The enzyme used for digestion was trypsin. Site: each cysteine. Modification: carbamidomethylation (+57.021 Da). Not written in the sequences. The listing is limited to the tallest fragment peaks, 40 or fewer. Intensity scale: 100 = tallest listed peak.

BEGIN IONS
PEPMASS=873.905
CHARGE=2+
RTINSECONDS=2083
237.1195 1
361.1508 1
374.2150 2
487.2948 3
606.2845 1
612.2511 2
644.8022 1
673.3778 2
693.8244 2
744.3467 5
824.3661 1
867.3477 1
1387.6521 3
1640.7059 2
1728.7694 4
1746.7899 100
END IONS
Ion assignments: 361.1508 = b3+; 374.2150 = y3+; 487.2948 = y4+; 612.2511 = b5+; 673.3778 = y5+; 693.8244 = y11++; 744.3467 = y12++; 824.3661 = y13++; 1746.7899 = p+
Sequence: VCTHNDEAFWIQAR (fairly high)
Theoretical neutral mass: 1745.7944 Da | Backbone bonds with an ion: 7 of 13 | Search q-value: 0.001 | Order taken from the database: H4-N5, D6-F9, Q12-R14